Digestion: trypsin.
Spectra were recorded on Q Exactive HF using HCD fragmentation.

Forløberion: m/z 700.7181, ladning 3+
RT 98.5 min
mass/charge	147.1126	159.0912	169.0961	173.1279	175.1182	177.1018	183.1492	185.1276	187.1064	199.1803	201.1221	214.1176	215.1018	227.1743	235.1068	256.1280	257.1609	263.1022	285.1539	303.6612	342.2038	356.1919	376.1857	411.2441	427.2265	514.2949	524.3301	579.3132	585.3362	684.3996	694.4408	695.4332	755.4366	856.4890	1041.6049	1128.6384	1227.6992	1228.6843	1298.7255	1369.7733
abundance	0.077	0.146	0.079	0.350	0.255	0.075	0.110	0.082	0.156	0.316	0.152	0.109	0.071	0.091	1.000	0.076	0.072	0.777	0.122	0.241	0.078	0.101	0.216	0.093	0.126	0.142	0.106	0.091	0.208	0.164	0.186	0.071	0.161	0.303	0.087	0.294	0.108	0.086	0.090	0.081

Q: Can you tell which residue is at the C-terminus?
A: The residue is arginine (R).

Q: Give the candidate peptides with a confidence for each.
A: DFLAGGVAAAVSK(cam)TAVAPIER
Confidence: 90%

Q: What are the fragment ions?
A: [(235.1068, "a2"), (263.1022, "b2"), (856.4890, "y8"), (1128.6384, "y10"), (175.1182, "y1"), (376.1857, "b3"), (585.3362, "y5"), (684.3996, "y6"), (755.4366, "y7"), (187.1064, "internal VS"), (514.2949, "y4"), (285.1539, "internal AGGV"), (214.1176, "internal GGV"), (1227.6992, "y11"), (1298.7255, "y12"), (1041.6049, "y9"), (185.1276, "internal LA"), (1369.7733, "y13"), (169.0961, "internal AP")]

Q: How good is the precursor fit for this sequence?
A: The deviation from the calculated m/z of 700.7198 is -2.4 ppm.

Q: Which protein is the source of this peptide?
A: ADP/ATP translocase 1 (SLC25A4, P12235, Homo sapiens), residues 11 to 31.

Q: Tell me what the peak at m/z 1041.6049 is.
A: You are looking at y9 at m/z 1041.6049, which corresponds to the last 9 residues (KTAVAPIER), charge 1+.